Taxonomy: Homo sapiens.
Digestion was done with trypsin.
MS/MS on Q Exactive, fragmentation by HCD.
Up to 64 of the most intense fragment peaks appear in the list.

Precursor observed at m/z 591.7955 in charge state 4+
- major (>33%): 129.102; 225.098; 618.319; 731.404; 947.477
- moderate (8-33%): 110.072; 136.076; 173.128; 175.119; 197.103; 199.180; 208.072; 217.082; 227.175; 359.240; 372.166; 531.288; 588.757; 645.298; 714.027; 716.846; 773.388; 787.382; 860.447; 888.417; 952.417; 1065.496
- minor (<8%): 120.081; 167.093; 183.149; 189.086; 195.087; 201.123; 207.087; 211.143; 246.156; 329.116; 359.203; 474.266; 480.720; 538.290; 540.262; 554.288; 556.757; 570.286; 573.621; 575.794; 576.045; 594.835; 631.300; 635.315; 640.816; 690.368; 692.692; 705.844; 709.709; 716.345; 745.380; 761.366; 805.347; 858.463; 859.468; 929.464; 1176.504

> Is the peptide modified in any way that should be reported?
Yep: oxidation on M8.

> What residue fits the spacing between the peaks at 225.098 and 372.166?
Peak-to-peak difference 147.068; matches phenylalanine (F), residue mass 147.068.

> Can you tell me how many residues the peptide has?
21 amino acid residues.

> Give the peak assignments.
y6 618.319
b2 225.098
y9 947.477
y7 731.404
y5 531.288
b10(2+) 588.757
y3 359.240
y19(3+) 714.027
y8 860.447
a2 197.103
y1 175.119
imm. H 110.072
internal TD 217.082
b3 372.166
internal IS-CO 173.128
b11(2+) 645.298
y11(2+) 594.835
internal IS 201.123
imm. F 120.081
y2 246.156
p-CH4SO(4+) M+1 576.045
y10(2+) 538.290
b10 1176.504
y4 474.266
internal TD-CO 189.086
b2-H2O 207.087
y9-H2O 929.464
b8(2+) 480.720
p-CH4SO(4+) 575.794

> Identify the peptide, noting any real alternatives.
#1 SHFGRDLM[+15.9949]TDLKSEISGDLAR (0.99)

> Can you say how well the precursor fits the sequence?
The expected m/z is 591.7958, making the error -0.4 ppm.

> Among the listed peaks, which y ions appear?
y1, y2, y3, y4, y5, y6, y7, y8, y9, y10, y11 and y19.